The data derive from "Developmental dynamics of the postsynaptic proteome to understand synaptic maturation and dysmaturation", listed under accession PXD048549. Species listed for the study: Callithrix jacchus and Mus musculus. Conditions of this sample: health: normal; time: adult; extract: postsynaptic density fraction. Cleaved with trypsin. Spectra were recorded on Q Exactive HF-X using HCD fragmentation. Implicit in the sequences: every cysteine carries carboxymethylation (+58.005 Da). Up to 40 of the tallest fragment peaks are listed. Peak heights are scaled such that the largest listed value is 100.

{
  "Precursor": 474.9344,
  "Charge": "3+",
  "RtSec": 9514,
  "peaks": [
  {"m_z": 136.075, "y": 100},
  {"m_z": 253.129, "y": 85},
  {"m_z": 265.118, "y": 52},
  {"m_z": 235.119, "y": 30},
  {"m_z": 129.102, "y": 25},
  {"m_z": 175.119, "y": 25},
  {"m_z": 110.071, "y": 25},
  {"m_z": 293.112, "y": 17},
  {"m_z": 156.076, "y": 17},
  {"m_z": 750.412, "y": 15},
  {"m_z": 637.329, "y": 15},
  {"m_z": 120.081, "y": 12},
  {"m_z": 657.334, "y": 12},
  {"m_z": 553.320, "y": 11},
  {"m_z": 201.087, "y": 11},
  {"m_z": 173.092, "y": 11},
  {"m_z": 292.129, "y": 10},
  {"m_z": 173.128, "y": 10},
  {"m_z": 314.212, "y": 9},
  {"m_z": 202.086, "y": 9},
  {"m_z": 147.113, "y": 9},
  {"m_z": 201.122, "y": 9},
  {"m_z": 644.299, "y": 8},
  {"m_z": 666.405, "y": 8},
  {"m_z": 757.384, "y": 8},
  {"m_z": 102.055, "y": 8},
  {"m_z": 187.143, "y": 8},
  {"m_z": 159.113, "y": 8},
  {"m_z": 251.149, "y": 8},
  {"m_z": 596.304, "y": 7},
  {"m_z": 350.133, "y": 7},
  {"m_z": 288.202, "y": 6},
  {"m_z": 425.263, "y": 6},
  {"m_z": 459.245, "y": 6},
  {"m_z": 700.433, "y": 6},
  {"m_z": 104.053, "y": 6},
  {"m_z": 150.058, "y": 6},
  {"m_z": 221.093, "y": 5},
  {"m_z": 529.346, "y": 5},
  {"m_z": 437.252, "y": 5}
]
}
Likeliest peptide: REEAGTLLQHLR, 99%
Chemical formula: C60H103N21O19 | Share of listed intensity explained: 17% | Backbone bonds with an ion: 6 of 11 | Observed mass: 1421.781 Da | Stretches of unproven order: R1-T6
Fragment assignments: 102.055 is imm(E), 110.071 is imm(H), 175.119 is y1, 288.202 is y2, 425.263 is y3, 553.320 is y4, 644.299 is b6, 666.405 is y5, 757.384 is b7